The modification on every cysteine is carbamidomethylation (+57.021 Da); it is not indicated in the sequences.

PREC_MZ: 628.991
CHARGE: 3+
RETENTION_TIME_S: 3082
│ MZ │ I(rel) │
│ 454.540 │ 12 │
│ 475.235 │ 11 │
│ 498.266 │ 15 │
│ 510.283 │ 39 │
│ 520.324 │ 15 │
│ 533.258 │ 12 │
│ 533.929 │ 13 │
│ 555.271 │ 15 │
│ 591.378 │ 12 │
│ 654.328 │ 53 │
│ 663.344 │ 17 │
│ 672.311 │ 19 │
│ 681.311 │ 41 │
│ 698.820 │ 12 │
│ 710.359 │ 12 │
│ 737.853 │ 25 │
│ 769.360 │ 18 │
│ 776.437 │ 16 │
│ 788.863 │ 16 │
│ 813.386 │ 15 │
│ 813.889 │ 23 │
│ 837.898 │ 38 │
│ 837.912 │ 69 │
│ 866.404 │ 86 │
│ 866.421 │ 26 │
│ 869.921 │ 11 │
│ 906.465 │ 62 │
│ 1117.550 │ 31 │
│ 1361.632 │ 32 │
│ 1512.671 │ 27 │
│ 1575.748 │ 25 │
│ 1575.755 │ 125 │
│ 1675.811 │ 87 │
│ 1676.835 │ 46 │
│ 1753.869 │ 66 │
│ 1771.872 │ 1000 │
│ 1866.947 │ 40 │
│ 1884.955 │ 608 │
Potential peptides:
1. IPVTLHDDKPDYACLK (confidence 0.99)
Molecular formula: C84H133N21O26S; Backbone bonds with an ion: 11 of 15; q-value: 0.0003; Observed mass: 1883.951 Da
Annotation: b9^2 510.283; y9^2 555.271; y5 654.328; int. PVTLHD 663.344; y11-H2O^2 672.311; y11^2 681.311; y12^2 737.853; y6 769.360; b7 776.437; b14^2 813.386; b14^2 iso1 813.889; y14^2 837.912; y7 866.404; b15^2 869.921; y11 1361.632; y13 1575.748; y15-H2O 1753.869; y15 1771.872; parent 1884.955

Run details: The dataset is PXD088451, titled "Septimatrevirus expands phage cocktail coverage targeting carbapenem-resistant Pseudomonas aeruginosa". Peptides were generated by digestion with trypsin. Instrument used: timsTOF HT.